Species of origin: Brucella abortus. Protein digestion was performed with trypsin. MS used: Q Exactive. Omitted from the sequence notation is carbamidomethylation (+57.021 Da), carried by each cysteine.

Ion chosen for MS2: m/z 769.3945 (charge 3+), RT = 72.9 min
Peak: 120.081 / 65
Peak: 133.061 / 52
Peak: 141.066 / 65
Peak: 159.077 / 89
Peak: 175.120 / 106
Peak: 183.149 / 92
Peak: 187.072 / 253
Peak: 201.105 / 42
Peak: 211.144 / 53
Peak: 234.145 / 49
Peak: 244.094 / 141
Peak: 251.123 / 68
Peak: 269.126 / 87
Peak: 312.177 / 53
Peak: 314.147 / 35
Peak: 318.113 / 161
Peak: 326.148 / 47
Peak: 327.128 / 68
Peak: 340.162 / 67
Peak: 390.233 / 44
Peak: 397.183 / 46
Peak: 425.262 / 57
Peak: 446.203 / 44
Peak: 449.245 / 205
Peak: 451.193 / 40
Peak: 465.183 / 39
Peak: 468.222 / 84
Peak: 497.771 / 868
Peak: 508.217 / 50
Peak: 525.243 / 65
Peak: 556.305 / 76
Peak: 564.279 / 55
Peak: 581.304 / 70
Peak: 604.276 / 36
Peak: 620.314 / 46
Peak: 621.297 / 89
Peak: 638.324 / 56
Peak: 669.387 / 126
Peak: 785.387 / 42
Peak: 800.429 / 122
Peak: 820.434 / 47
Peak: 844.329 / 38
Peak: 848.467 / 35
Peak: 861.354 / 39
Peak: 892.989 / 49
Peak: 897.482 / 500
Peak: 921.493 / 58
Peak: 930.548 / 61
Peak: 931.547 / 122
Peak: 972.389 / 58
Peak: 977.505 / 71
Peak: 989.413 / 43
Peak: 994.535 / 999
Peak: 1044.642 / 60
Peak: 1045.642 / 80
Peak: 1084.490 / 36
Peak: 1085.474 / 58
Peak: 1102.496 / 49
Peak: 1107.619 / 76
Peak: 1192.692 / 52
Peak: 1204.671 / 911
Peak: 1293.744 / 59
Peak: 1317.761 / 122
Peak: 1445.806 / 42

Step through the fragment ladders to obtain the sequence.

The 3+ precursor ion, m/z 769.3945, has neutral mass 2305.162 Da.

The y series is read from the C-terminus and starts from water plus a proton (19.018):
y1 175.120: +156.102 = R
y2 312.177: +137.057 = H
y3 425.262: +113.085 = L/I
y4 556.305: +131.043 = M
y5 669.387: +113.082 = L/I
y6 800.429: +131.042 = M
y7 897.482: +97.053 = P
y8 994.535: +97.053 = P
y9 1107.619: +113.084 = L/I
y10 1204.671: +97.052 = P
y11 1317.761: +113.090 = L/I
y12 1445.806: +128.045 = Q
Interval from the last y ion to the full peptide (MH+): 860.36 = a gap, left open

Start at 1.007 (a proton) and follow the b series from the N-terminus:
b? 187.072: +186.065 = a gap consistent with W, or A + D, or E + G
b? 318.113: +131.041 = M
b? 465.183: +147.070 = F
b? 861.354: +396.171 = a gap, left open
b? 989.413: +128.059 = Q
b? 1102.496: +113.083 = L/I

These steps get as far as <gap 186.065>MF<gap 396.171>QLPLPPMLMLHR, leaving the gaps open. Each L may be isoleucine.

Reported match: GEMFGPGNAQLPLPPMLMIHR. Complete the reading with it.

The gap of 186.065 is GE, calculated 186.064.
The gap of 396.171 is GPGNA, calculated 396.176.
Calculated mass 2305.153 Da; observed 2305.162 Da.

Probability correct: 99%
What each peak is: 175.120 [y1], 312.177 [y2], 425.262 [y3], 556.305 [y4], 669.387 [y5], 800.429 [y6], 897.482 [y7], 449.245 [y7(2+)], 994.535 [y8], 497.771 [y8(2+)], 1107.619 [y9], 1204.671 [y10], 1317.761 [y11], 1445.806 [y12], 892.989 [y16(2+)], 921.493 [y17(2+)], 187.072 [b2], 318.113 [b3], 465.183 [b4], 861.354 [b9], 989.413 [b10], 1102.496 [b11], 977.505 [y8-NH3], 844.329 [b9-NH3], 972.389 [b10-NH3], 1084.490 [b11-H2O], 1085.474 [b11-NH3], 159.077 [a2], 183.149 [internal LP-CO], 211.144 [internal LP], 269.126 [internal PGN], 314.147 [internal NAQ], 326.148 [internal GPGN], 340.162 [internal PGNA], 468.222 [internal PGNAQ], 581.304 [internal PGNAQL], 120.081 [F immonium]